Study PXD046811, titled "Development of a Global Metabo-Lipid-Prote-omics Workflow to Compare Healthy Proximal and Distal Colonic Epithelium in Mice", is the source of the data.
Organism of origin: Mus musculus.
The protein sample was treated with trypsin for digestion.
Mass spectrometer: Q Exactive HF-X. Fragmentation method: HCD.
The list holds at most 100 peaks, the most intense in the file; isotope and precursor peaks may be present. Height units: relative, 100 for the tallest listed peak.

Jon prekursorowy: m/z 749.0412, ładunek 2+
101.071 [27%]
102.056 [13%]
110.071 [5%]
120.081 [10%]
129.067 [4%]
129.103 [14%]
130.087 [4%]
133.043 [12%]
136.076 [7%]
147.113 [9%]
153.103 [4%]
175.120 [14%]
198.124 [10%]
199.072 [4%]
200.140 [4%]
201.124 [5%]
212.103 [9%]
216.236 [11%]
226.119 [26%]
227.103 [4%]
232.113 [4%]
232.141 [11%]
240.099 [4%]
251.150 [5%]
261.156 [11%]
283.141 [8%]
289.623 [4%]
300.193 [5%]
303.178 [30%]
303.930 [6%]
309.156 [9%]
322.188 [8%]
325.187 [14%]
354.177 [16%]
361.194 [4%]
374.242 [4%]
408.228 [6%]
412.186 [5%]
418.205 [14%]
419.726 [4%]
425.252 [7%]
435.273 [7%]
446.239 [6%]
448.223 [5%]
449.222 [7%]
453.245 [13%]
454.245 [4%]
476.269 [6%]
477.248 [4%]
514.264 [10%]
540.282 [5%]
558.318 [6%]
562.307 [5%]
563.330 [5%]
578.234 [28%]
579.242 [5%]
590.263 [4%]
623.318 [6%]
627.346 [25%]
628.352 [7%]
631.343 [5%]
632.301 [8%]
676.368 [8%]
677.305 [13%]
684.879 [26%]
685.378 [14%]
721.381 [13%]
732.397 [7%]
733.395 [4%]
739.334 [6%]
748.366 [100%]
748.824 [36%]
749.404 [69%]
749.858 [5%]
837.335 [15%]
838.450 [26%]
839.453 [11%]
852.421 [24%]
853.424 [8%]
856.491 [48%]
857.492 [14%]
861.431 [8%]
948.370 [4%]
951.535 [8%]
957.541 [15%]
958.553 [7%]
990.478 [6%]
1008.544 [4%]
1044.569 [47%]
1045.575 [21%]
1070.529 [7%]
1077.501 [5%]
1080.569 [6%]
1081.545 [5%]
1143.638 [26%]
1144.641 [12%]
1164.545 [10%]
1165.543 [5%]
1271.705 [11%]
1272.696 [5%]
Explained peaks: nothing assigned
Possible identities: not identified
Observed mass: 1496.068 Da
A peptide near this m/z would explain some peaks: IREDLPNLESSEETEQINK (3+, m/z 748.71): 147.113 y1 | 261.156 y2 | 374.242 y3 | 514.264 b4 | 627.346 b5 | 631.343 y5 | 861.431 y7 | 990.478 y8 | 1077.501 y9 | 1080.569 b9 | 1164.545 y10